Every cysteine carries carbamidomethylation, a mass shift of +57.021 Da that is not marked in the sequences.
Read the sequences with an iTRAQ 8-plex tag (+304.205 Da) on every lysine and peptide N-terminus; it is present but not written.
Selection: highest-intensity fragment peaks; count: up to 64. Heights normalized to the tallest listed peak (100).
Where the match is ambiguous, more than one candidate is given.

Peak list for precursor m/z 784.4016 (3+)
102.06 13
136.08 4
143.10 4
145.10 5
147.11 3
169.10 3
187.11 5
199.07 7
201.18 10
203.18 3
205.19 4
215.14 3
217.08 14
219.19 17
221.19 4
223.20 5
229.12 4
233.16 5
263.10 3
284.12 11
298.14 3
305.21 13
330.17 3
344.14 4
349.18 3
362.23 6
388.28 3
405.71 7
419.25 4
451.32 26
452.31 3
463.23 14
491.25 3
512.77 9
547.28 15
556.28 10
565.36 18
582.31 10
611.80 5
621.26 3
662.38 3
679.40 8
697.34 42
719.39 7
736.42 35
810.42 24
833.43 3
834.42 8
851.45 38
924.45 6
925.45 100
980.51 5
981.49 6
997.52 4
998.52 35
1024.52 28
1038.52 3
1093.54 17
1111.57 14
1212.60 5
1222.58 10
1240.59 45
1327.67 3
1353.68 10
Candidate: GGYDLDVSELFDGNNK
Confidence: 99%
Could also be: n/a
Modified residues: only the fixed ones; Calculated mass: 2350.1902 Da; Error: -3.1 ppm; Explained intensity: 76%; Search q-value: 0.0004
Peak labels: y1 +K at 451.32 | y2 +N at 565.36 | y3 +N at 679.40 | y4 +G at 736.42 | y5 +D at 851.45 | y6 +F at 998.52 | y9 +SEL at 1327.67 | b1 +G at 362.23 | b2 +G at 419.25 | b3 +Y at 582.31 | b4 +D at 697.34 | b5 +L at 810.42 | b6 +D at 925.45 | b7 +V at 1024.52 | b9 +SE at 1240.59 | b10 +L at 1353.68 | y3-NH3 at 662.38 | y4-NH3 at 719.39 | y5-H2O at 833.43 | y5-NH3 at 834.42 | y6-NH3 at 981.49 | y6-NH3^2+ at 491.25 | b8-H2O at 1093.54 | b9-H2O at 1222.58 | a9 at 1212.60 | internal-VS-H2O at 169.10 | internal-VS at 187.11 | internal-SE-H2O at 199.07 | internal-SE at 217.08 | internal-DL at 229.12 | internal-FD at 263.10 | internal-SEL at 330.17 | internal-DLD at 344.14 | E immonium at 102.06 | Y immonium at 136.08 | whole tag at 305.21

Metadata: Source species: Phaeodactylum tricornutum. The sample: material: cells. Digestion protease: trypsin. Instrument: LTQ Orbitrap Velos.